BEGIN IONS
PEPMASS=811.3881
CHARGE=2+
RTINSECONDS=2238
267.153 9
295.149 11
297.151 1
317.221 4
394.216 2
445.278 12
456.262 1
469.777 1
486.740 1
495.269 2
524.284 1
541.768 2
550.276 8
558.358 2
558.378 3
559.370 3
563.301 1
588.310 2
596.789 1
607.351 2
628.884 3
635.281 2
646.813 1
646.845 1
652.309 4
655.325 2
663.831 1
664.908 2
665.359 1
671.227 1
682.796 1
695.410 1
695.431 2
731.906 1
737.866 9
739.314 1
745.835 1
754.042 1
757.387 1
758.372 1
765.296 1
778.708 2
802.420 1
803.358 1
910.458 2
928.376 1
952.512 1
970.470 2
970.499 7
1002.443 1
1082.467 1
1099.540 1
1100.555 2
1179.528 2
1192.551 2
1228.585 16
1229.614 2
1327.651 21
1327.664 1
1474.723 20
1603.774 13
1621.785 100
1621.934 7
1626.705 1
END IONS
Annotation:
y3 317.221
y4 445.278
y5 558.358
y6 695.431
y8 970.470
y9 1099.540
y9++ 550.276
y10 1228.585
y11 1327.651
y12 1474.723
y12++ 737.866
b2 295.149
b3 394.216
b5 652.309
y9-NH3++ 541.768
y11-H2O++ 655.325
a2 267.153
precursor 1621.785
Proposed sequence: FFVEEC(cam)DHIQGIK
How sure: very high, 99%
PTMs: carbamidomethylation on C6 | Intensity explained: 71% | Bonds covered: 9 of 12 | Neutral mass: 1620.762 Da | Order taken from the database: C6-D7, G11-K13

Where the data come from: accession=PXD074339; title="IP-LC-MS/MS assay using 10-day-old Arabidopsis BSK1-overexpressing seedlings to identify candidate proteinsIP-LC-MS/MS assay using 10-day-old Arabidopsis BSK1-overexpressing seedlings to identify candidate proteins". Taxonomy: Arabidopsis thaliana. The sample: material: seedlings; time: 10 days; extract: anti-GFP immunoprecipitation. enzyme=trypsin. Spectra were recorded on timsTOF Pro using CID fragmentation.